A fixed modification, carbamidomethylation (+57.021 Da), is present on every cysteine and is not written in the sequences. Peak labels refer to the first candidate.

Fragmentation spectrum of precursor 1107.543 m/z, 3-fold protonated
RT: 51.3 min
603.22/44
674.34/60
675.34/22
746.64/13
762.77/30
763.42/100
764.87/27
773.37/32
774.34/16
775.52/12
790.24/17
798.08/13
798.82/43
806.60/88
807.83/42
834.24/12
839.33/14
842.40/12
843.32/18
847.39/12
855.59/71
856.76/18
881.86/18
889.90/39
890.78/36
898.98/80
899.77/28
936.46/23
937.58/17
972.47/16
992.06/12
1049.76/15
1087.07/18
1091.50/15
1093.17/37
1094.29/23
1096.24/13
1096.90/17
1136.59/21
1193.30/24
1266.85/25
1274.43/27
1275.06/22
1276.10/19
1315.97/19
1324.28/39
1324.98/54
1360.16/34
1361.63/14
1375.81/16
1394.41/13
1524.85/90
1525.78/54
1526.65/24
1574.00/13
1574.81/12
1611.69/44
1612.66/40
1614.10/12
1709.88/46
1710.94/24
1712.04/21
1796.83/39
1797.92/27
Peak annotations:
y6 603.22
y7 674.34
y8 773.37
y9 936.46
y10 1049.76
y15 1524.85
y16 1611.69
y16++ 806.60
y19++ 972.47
y21++ 1093.17
b14++ 763.42
b15++ 798.82
b16 1709.88
b16++ 855.59
b17 1796.83
b23++ 1193.30
b24++ 1274.43
b25++ 1324.28
b31++ 1574.00
b13-NH3 1361.63
b27-H2O++ 1394.41
b11 or b22++ 1136.59
y7 13C 675.34
y8 13C 774.34
y9 13C 937.58
y16 13C 1612.66
b16 13C 1710.94
b17 13C 1797.92
Likeliest peptide: AITSAQGEHQINQM[+15.9949]ALSPSGSM[+15.9949]LYVASGNAVR, highly likely
Molecular formula: C138H226N42O49S2
Intensity explained: 55%
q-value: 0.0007
Protein: Kinesin-like protein KIF21B (Kif21b, Q9QXL1)
Protein's organism: Mus musculus
Observed mass: 3319.607 Da
Residues whose order the peaks leave open: A1-I11, N12-Q13, P18-M22, S27-V31

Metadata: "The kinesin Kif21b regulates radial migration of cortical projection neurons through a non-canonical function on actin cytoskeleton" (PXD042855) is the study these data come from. The sample was sourced from Mus musculus. Conditions of this sample: material: brain cortex; time: embryonic day 18. The protein sample was treated with trypsin for digestion. Fragmentation was carried out by CID, with Orbitrap Exploris 480 as the instrument. Fragments were measured at unit resolution, so match them within 0.5 m/z.